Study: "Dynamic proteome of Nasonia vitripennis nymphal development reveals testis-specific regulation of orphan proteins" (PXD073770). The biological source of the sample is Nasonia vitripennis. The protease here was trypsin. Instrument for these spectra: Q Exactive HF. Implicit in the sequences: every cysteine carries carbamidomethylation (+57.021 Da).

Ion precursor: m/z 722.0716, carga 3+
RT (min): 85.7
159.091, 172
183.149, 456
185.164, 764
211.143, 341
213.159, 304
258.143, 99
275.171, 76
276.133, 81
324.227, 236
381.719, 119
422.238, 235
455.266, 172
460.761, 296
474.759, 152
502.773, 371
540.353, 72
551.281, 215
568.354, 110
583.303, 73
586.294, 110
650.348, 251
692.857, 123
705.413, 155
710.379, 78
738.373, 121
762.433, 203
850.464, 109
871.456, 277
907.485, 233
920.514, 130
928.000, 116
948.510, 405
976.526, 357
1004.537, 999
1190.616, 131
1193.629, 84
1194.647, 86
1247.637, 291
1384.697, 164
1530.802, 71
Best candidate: VLPLLMLHGWPGSIVEFQK, probability 99%
PTMs: none; Formula: C104H162N24O24S; Precursor mass error: +0.7 ppm; Protein match: Epoxide hydrolase (EH1, B3U0E6); Protein positions: 142-160; Measured neutral mass: 2163.193 Da
Peak assignments:
- 275.171: y2
- 422.238: y3
- 551.281: y4
- 650.348: y5
- 850.464: y7
- 907.485: y8
- 1004.537: y9
- 502.773: y9(2+)
- 1190.616: y10
- 1247.637: y11
- 1384.697: y12
- 692.857: y12(2+)
- 871.456: y15(2+)
- 928.000: y16(2+)
- 976.526: y17(2+)
- 213.159: b2
- 258.143: y2-NH3
- 185.164: a2
- 183.149: int. LP-CO
- 211.143: int. LP
- 276.133: int. FQ
- 324.227: int. LPL
- 455.266: int. PLLM
- 568.354: int. PLLML
- 583.303: int. PGSIVE
- 705.413: int. PLLMLH
- 159.091: imm W